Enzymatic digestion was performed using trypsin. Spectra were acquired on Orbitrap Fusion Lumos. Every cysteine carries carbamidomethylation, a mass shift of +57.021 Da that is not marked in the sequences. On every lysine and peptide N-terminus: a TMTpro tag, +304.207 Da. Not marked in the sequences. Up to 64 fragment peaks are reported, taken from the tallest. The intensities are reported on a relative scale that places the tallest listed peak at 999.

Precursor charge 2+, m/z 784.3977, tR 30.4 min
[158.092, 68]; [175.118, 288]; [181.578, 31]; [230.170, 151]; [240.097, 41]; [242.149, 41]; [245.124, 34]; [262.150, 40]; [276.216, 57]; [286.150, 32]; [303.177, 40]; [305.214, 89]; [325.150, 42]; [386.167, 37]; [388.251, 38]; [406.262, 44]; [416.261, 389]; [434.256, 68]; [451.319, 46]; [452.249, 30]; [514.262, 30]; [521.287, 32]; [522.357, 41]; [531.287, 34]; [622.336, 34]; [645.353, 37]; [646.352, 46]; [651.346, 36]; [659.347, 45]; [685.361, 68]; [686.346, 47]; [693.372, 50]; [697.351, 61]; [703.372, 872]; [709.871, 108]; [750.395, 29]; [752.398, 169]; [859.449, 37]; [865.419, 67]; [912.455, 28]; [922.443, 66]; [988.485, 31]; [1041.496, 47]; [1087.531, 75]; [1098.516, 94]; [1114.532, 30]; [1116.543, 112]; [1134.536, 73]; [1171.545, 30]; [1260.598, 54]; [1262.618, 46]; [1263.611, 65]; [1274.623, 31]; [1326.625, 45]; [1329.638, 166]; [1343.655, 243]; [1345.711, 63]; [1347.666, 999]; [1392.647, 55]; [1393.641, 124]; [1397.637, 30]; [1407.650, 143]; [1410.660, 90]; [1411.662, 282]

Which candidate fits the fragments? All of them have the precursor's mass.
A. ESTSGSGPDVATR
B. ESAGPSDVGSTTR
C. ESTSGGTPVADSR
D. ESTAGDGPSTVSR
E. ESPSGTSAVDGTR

D. Matched b and y ions per candidate: 5 for A, 4 for B, 6 for C, 12 for D and 4 for E.

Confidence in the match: 0.99
Peak annotations:
ion	m/z
y1	175.118
y2	262.150
y6	646.352
y7	703.372
y12	1134.536
b1	434.256
b2	521.287
b3	622.336
b4	693.372
b5	750.395
b6	865.419
b7	922.443
y1-NH3	158.092
y2-NH3	245.124
y5-H2O	531.287
y7-H2O	685.361
y7-NH3	686.346
a1	406.262
whole tag	305.214